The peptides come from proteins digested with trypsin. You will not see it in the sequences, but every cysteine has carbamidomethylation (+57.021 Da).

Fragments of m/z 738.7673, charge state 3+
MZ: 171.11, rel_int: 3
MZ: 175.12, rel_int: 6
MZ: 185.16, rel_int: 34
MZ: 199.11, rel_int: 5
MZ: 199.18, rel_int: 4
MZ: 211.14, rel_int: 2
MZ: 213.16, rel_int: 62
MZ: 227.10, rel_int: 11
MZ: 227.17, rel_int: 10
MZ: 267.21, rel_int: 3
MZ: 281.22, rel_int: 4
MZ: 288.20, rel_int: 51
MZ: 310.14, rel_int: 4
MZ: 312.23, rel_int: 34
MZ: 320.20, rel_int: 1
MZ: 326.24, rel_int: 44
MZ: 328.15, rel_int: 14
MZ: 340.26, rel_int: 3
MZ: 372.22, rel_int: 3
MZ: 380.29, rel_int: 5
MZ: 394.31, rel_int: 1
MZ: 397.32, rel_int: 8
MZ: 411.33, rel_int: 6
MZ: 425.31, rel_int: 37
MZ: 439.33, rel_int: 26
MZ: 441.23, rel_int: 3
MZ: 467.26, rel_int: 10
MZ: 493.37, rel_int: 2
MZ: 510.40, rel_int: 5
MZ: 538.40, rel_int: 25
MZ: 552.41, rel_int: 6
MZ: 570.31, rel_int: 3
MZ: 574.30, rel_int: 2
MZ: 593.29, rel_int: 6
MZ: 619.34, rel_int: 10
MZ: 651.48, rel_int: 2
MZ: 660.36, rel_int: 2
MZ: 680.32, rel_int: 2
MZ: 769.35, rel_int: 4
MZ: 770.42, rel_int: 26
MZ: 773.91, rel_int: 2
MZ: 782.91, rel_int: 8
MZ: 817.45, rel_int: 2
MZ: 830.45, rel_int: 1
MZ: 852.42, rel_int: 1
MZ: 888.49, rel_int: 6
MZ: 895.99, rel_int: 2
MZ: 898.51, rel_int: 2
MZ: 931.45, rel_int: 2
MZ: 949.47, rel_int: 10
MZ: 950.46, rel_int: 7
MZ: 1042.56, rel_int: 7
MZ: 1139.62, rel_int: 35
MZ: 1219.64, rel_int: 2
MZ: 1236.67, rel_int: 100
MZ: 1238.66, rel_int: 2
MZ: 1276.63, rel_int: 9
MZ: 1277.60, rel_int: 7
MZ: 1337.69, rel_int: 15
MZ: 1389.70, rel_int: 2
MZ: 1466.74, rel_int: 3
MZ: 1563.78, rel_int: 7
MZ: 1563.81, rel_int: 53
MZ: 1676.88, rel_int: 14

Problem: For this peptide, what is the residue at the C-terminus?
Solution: It is arginine (R).

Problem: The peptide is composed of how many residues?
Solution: It has 21 residues.

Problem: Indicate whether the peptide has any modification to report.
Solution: No, none to report.

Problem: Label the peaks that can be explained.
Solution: TP-CO internal = 171.11; y1 = 175.12; a2 = 185.16; TP internal = 199.11; LL-CO internal = 199.18; LP internal = 211.14; b2 = 213.16; PE internal = 227.10; LL internal = 227.17; y2 = 288.20; PET-H2O internal = 310.14; b3 = 312.23; IVL internal = 326.24; PET internal = 328.15; LLL internal = 340.26; a4 = 397.32; b4 = 425.31; IVLL internal = 439.33; LPET internal = 441.23; PPGSK internal = 467.26; a5 = 510.40; b5 = 538.40; y11^2 = 570.31; y5 = 574.30; b6 = 651.48; y13-H2O^2 = 660.36; y7 = 770.42; y8 = 898.51; y10 = 1042.56; y11 = 1139.62; y12-NH3 = 1219.64; y12 = 1236.67; y14 = 1466.74; y15 = 1563.81; y16 = 1676.88

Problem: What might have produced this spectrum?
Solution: VIVLLLPETPPGSKPVGNDLR [confident]

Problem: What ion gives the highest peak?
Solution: The peak at m/z 1236.67 is the ion y12, which here means the last 12 residues (PPGSKPVGNDLR), charge 1+.

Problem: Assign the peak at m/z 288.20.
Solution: m/z 288.20 is due to y2, that is, the last 2 residues (LR), charge 1+.

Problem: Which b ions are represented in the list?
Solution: b2, b3, b4, b5 and b6.

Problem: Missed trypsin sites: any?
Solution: There are none.